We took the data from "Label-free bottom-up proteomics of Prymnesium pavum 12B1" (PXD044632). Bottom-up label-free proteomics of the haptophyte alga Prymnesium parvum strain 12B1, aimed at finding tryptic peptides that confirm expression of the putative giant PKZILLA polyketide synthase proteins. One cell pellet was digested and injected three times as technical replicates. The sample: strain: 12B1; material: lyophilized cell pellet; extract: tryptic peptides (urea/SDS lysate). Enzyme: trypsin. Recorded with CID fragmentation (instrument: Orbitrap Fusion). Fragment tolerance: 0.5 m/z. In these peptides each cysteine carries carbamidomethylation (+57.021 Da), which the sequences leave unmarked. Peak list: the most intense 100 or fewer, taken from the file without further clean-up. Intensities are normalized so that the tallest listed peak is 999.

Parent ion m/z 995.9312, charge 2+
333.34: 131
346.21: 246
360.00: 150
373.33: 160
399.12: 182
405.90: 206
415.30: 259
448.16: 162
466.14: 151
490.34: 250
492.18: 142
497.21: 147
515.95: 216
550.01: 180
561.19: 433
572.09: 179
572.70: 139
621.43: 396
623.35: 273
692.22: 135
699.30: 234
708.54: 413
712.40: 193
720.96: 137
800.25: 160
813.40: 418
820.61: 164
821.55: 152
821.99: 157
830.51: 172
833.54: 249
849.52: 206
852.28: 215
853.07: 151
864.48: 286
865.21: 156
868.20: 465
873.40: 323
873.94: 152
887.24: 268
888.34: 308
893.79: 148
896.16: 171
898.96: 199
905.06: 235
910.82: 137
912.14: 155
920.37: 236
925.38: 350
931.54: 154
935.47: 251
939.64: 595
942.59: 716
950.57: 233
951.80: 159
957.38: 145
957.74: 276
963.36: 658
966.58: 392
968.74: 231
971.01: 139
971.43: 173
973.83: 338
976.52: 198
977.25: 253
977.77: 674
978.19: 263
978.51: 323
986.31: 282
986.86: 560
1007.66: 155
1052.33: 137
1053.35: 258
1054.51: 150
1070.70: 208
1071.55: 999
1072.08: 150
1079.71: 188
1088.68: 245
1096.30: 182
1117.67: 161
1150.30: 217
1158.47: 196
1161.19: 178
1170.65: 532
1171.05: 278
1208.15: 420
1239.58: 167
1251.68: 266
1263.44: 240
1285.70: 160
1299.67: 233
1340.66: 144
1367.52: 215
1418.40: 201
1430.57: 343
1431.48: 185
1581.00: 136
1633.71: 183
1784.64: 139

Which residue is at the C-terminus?
Lysine (K)

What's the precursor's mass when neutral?
1989.848 Da, the result of (m/z minus 1.00728) times 2.

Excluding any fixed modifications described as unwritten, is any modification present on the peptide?
Yes, specifically acetylation on the N-terminus.

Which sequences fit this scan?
{"(+42.01)-ASSSDAMEVEETQTHAQK": "99%"}

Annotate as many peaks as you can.
y3	346.21
b5	490.34
b6	561.19
b7	692.22
y6	712.40
y7	813.40
y16²⁺	896.16
b9	920.37
y17²⁺	939.64
y8	942.59
precursor-H2O²⁺	986.86
y9	1071.55
y10	1170.65
y11	1299.67
y12	1430.57
y12 13C	1431.48

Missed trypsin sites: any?
The peptide contains none.